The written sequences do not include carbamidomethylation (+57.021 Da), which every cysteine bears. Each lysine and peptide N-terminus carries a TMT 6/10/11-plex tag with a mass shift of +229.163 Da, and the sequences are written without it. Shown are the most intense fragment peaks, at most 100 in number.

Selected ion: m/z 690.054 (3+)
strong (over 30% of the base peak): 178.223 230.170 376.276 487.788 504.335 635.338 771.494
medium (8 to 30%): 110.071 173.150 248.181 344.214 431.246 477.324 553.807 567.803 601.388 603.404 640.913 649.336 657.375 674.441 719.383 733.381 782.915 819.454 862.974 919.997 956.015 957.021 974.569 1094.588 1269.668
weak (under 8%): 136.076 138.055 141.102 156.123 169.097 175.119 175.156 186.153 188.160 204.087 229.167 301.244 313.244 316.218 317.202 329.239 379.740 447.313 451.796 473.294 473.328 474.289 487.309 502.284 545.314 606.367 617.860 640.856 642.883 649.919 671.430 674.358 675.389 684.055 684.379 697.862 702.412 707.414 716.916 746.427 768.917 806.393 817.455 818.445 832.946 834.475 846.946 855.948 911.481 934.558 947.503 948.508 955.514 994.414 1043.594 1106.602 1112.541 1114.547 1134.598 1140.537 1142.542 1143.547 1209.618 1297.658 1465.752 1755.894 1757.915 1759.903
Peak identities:
136.076  immonium Y
141.102  internal-PA-CO
169.097  internal-PA
230.170  intact tag
316.218  a1
344.214  b1
376.276  y1
431.246  b2
473.294  internal-KD
474.289  a3
487.309  y2-NH3
487.788  b5++
502.284  b3
504.335  y2
567.803  b6++
603.404  y3
649.336  b7++
674.441  y4
684.055  parent-H2O+++
684.379  parent-NH3+++
697.862  b8++
733.381  b9++
771.494  y5
782.915  b10++
819.454  y10++
846.946  b11++
862.974  y11++
934.558  y6
974.569  b5
1094.588  y7
1106.602  a6
1134.598  b6
1209.618  y8
1269.668  a7
1297.658  b7
1465.752  b9
What it could be: {"NSAKDCYPAVQK": 0.99}
Mods: only the fixed ones
Molecular formula: C82[13C]12H153N20[15N]3O26S
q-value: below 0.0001
Protein match: Importin subunit beta-1 (Kpnb1, P70168)
Protein positions: 538-549
Species: Mus musculus

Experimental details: The biological source of the sample is Mus musculus. Recorded for this sample: strain: mouse embryonic fibroblasts; material: cells; medium: 25 mM glucose medium; extract: Fe-NTA phosphopeptide enrichment; mixed genotypes: IRE1 knockout and IRE1 knockout with IRE1-HA re-expression. Cleaved with trypsin. Fragmentation was carried out by HCD, with Orbitrap Fusion Lumos as the instrument.